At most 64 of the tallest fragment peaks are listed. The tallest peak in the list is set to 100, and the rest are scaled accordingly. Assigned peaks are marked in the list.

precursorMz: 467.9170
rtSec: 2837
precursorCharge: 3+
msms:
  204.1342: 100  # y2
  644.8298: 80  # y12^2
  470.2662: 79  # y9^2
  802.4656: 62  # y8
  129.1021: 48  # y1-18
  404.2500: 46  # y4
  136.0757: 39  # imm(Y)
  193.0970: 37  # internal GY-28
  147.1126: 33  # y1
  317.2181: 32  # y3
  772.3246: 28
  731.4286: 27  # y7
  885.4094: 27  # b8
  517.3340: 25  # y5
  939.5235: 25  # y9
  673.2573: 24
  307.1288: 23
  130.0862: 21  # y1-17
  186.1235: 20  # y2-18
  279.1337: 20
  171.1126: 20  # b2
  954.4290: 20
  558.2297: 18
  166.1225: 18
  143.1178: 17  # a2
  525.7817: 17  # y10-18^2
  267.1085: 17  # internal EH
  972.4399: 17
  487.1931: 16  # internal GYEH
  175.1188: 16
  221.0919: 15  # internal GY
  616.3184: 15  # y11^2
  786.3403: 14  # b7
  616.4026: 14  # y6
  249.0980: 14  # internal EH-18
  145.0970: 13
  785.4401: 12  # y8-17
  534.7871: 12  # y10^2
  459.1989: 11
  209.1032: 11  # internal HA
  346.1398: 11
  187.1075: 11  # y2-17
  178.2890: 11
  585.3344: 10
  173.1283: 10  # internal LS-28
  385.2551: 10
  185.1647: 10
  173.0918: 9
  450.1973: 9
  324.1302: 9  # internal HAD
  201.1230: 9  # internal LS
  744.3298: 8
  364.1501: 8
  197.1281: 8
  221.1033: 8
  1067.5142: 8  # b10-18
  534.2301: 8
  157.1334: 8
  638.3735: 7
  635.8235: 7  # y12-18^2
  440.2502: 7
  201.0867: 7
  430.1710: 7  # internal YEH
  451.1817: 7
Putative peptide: LGYEHADVLSLGK (99%)
Chemical formula: C63H100N16O20
Monoisotopic mass: 1400.7300 Da
Mass error: -0.6 ppm
Matched intensity: 73%
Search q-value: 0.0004
Protein: Acetyltransferase YpeA (ypeA, P63421)
Protein positions: 121-133
Protein's organism: Escherichia coli

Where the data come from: Sample source (organism): Escherichia coli. Sample conditions: run type: fraction series; strain: K12; material: affinity pull-down eluate from cell lysate; genotype: SPA-tagged nusG; treatment: anti-FLAG pull-down, bait NusG; extract: sulfo-SDA crosslinked tryptic peptides, peptide size exclusion fraction; fraction: SEC fraction 10. The sample was digested using trypsin. Measurements were performed with Orbitrap Fusion Lumos as the instrument.